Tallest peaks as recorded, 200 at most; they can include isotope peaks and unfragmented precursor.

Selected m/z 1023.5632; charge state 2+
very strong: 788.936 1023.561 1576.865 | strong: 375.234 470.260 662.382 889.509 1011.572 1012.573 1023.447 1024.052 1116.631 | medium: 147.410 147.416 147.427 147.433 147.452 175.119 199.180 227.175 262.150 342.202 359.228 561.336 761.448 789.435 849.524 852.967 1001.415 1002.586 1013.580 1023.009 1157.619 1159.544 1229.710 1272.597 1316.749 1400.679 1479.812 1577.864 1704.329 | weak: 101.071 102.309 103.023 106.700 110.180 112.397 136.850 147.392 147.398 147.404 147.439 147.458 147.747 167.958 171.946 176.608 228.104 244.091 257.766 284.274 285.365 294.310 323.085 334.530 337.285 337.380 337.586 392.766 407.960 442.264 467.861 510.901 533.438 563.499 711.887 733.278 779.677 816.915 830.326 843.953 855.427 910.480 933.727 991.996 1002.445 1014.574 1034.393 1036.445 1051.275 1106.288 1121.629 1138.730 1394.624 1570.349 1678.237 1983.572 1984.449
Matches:
#1 ILDQPYSLNLQVTSVLSR 99%
Chemical formula: C91H152N24O29 | Calculated mass: 2045.1157 Da | Error: -1.9 ppm | Cleavages seen: 15 of 17 | Precursor neutral mass: 2045.112 Da
Fragment assignments: 101.071 is Imm-Q | 175.119 is y1 | 199.180 is a2 | 227.175 is b2 | 244.091 is internal DQ | 262.150 is y2 | 342.202 is b3 | 375.234 is y3 | 442.264 is a4 | 470.260 is b4 | 561.336 is y5 | 662.382 is y6 | 761.448 is y7 | 788.936 is y14++ | 789.435 is y14++ isotope | 843.953 is y15-H2O++ | 852.967 is y15++ | 889.509 is y8 | 910.480 is y16++ | 1002.586 is y9 | 1023.561 is precursor++ | 1116.631 is y10 | 1157.619 is b10 | 1229.710 is y11 | 1316.749 is y12 | 1479.812 is y13 | 1576.865 is y14 | 1577.864 is y14 isotope

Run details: Sample details: run type: standard. Acquired with HCD fragmentation. The peptides are synthetic standards.